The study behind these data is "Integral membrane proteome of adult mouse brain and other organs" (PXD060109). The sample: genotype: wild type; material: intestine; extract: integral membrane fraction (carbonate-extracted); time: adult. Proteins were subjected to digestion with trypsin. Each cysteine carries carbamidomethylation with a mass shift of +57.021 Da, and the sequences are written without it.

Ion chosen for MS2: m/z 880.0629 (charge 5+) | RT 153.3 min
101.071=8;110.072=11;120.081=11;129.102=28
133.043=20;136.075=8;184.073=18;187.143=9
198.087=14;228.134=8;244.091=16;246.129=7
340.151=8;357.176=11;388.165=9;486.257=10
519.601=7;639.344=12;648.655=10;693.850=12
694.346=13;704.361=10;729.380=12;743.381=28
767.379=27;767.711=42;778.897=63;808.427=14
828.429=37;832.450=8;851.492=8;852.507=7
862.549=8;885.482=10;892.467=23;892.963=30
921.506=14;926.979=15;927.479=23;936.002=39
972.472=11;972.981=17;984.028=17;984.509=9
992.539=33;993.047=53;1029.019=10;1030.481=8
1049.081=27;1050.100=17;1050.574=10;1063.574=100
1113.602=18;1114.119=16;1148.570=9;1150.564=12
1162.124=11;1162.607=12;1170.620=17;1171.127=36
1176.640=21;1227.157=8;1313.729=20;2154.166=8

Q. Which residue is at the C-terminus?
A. The residue is arginine (R).

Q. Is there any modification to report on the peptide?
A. None to report.

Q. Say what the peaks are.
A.
- y(5), 639.344
- y(7) +VL, 851.492
- y(9) +PD, 1063.574
- y(10) +I, 1176.640
- y(11) +H, 1313.729
- y(15)++, 885.482
- y(16)++ +T, 936.002
- y(17)++ +I, 992.539
- y(18)++ +L, 1049.081
- y(19)++ +E, 1113.602
- y(20)++ +N, 1170.620
- y(21)++ +L, 1227.157
- b(4), 486.257
- b(6) +FA, 704.361
- b(7) +K, 832.450
- b(12)++, 693.850
- b(13)++ +V, 743.381
- b(14)++ +A, 778.897
- b(14)+++, 519.601
- b(15)++ +V, 828.429
- b(16)++ +Q, 892.467
- b(17)++ +C, 972.472
- b(17)+++, 648.655
- b(18)++ +L, 1029.019
- b(20)++ +NE, 1150.564
- b(20)+++, 767.379
- y(16)-NH3++, 927.479
- y(17)-NH3++, 984.028
- y(20)-NH3++, 1162.124
- int(VQ), 228.134
- int(EN), 244.091
- int(LNE), 357.176
- int(VQC), 388.165
- immonium Q, 101.071
- immonium H, 110.072
- immonium F, 120.081
- immonium C(cam), 133.043
- immonium Y, 136.075
- b(12)++ isotope, 694.346
- b(20)+++ isotope, 767.711
- b(16)++ isotope, 892.963
- b(17)++ isotope, 972.981
- y(17)++ isotope, 993.047
- y(20)++ isotope, 1171.127

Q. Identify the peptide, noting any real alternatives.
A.
* KLEDFAKPENVDVAVQCLNELITNTLQHIPDVLTYLSR - 99%

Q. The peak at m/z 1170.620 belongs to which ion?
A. The identity of the m/z 1170.620 peak is y(20)++: the last 20 residues (NELITNTLQHIPDVLTYLSR), charge 2+.

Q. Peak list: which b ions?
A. b4, b6, b7, b12, b13, b14, b15, b16, b17, b18 and b20.